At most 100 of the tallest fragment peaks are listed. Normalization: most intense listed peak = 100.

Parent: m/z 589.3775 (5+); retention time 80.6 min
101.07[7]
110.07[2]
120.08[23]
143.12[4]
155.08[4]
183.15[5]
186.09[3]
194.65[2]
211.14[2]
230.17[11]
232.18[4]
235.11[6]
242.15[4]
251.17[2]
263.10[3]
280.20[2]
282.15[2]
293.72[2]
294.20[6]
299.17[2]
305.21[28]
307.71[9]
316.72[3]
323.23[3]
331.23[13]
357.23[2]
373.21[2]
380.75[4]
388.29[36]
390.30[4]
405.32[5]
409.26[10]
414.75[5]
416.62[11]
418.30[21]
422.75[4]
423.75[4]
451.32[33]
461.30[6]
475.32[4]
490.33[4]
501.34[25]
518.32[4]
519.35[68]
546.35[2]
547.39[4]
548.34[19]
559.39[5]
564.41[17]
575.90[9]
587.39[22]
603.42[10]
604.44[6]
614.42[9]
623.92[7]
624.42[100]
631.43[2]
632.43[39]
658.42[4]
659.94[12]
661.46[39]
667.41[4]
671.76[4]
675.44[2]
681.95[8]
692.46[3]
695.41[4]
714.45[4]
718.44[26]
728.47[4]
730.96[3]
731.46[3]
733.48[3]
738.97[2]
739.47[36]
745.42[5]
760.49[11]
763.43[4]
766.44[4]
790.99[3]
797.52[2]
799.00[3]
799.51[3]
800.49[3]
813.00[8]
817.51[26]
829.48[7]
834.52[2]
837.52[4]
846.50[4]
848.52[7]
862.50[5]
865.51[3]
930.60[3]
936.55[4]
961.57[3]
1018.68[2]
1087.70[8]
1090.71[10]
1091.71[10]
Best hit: [+304.2071]-LTIQGLK[+304.2071]DFAPGK[+304.2071]PLK[+304.2071] (0.99)
Modifications: a TMTpro tag on the N-terminus, a TMTpro tag on K7, a TMTpro tag on K13 and a TMTpro tag on K16 | Molecular formula: C113[13C]28H236N24[15N]8O33 | Monoisotopic mass: 2941.8475 Da | Error: +1.2 ppm | Bonds covered: 15 of 15 | Source protein: Aconitate hydratase, mitochondrial (Aco2, Q99KI0)
Ions assigned:
101.07  Q immonium
120.08  F immonium
155.08  int. PG
183.15  int. PL-CO
186.09  int. QG
211.14  int. PL
235.11  int. DF-CO
242.15  int. IQ
263.10  int. DF
299.17  int. IQG
305.21  whole tag
331.23  y3^2+
390.30  a1
416.62  y6^3+
418.30  b1
451.32  y1
490.33  int. GK[+304.2071]
501.34  b2-H2O
519.35  b2
547.39  y4^2+
548.34  int. K[+304.2071]D
564.41  y2
575.90  y5^2+
587.39  int. PGK[+304.2071]
603.42  int. GLK[+304.2071]
604.44  a3
614.42  b3-H2O
624.42  y6^2+
632.43  b3
658.42  int. APGK[+304.2071]
659.94  y7^2+
661.46  y3
671.76  y10^3+
681.95  b7^2+
695.41  int. K[+304.2071]DF
718.44  int. GLK[+304.2071]D
728.47  y12^3+
730.96  b8-NH3^2+
733.48  y8^2+
739.47  b8^2+
760.49  b4
766.44  int. K[+304.2071]DFA
790.99  y9^2+
797.52  int. PGK[+304.2071]PL
799.51  b5-H2O
800.49  b5-NH3
813.00  b9^2+
817.51  b5
848.52  b10^2+
930.60  b6
Probably co-isolated: [+304.2071]-SNLGSVVLQLK[+304.2071]/3 at m/z 589.37, with y3 692.46, b5 763.43, b6 862.50, b7 961.57, y7 1090.71

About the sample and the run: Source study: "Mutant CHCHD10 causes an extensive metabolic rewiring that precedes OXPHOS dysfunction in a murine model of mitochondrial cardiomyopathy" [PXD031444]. Biological source: Mus musculus. Sample conditions: material: heart. Digestion of the proteins employed trypsin. Fragmentation was carried out by HCD, with Orbitrap Fusion Lumos as the instrument.